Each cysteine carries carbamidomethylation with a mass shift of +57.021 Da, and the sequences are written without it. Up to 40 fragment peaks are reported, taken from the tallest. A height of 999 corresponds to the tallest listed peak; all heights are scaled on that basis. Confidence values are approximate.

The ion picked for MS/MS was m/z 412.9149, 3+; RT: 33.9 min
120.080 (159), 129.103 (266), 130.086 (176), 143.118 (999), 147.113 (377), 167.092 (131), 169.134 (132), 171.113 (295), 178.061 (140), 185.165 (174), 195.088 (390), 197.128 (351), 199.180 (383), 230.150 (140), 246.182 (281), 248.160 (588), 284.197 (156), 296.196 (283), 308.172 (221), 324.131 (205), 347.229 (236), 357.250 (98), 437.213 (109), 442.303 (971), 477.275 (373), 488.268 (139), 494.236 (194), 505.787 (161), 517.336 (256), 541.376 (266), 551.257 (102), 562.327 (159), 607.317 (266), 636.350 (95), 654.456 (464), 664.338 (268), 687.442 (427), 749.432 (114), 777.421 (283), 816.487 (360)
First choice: ILGHEGIGIVTK [0.99]
Mods: none
Formula: C56H97N15O16
Monoisotopic mass: 1235.7238 Da
Mass error: -0.7 ppm
Matched intensity: 72%
Cleavages seen: 11 of 11
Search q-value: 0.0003
Neutral mass: 1235.723 Da
Marked peaks:
120.080 159 ?
129.103 266 y1-H2O+
130.086 176 y1-NH3+
143.118 999 int. LG-CO
147.113 377 y1+
167.092 131 int. GH-CO
169.134 132 ?
171.113 295 int. LG
178.061 140 ?
185.165 174 ?
195.088 390 int. GH
197.128 351 ?
199.180 383 a2+
230.150 140 y2-H2O+
246.182 281 ?
248.160 588 y2+
284.197 156 b3+
296.196 283 ?
308.172 221 int. LGH
324.131 205 int. GHE
347.229 236 y3+
357.250 98 ?
437.213 109 int. LGHE
442.303 971 y4-H2O+
477.275 373 y9++
488.268 139 ?
494.236 194 ?
505.787 161 y10++
517.336 256 y5+
541.376 266 ?
551.257 102 ?
562.327 159 y11++
607.317 266 b6+
636.350 95 ?
654.456 464 ?
664.338 268 ?
687.442 427 y7+
749.432 114 a8+
777.421 283 b8+
816.487 360 y8+

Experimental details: Proteins were cut into peptides with trypsin. The fragmentation method was HCD, and the measurements were made on Q Exactive HF.